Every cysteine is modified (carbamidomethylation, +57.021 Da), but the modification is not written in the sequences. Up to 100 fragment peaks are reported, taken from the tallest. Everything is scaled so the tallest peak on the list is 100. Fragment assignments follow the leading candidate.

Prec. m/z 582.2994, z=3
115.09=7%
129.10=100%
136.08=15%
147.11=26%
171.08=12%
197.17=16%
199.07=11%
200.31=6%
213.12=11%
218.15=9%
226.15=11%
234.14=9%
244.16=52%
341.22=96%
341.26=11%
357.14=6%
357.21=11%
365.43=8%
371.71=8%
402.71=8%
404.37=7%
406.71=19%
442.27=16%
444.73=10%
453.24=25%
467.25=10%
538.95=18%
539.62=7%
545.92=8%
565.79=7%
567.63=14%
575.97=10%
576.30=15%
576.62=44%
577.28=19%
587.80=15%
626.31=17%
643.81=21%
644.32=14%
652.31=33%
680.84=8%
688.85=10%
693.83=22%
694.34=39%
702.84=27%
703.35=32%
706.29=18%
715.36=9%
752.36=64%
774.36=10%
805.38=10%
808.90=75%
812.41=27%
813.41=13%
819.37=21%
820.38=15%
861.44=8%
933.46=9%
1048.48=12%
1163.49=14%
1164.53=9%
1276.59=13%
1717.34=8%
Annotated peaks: 129.10: y1-H2O, 136.08: immonium Y, 147.11: y1, 213.12: y4-NH3²⁺, 226.15: y2-H2O, 244.16: y2, 341.22: y3, 357.21: b3, 406.71: y8²⁺, 442.27: y4, 467.25: b7²⁺, 576.30: precursor-H2O³⁺, 576.62: precursor-NH3³⁺, 587.80: b10²⁺, 643.81: b11-NH3²⁺, 652.31: b11²⁺, 693.83: b12-H2O²⁺, 702.84: b12²⁺, 715.36: y7, 752.36: y13²⁺, 808.90: y14²⁺, 812.41: y8
Top hit: KLDQREYPGSETPPK (confident)
Mods: none
Chemical formula: C76H121N21O26
Monoisotopic mass: 1743.8792 Da
Share of listed intensity explained: 58%
Measured neutral mass: 1743.876 Da

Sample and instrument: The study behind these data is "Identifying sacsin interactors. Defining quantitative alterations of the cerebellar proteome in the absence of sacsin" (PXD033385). Species in the dataset: Homo sapiens and Mus musculus. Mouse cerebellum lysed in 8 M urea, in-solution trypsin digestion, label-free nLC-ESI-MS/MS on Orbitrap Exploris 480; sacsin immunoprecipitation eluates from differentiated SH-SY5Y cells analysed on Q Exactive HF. Enzyme: trypsin. Fragmentation used: HCD.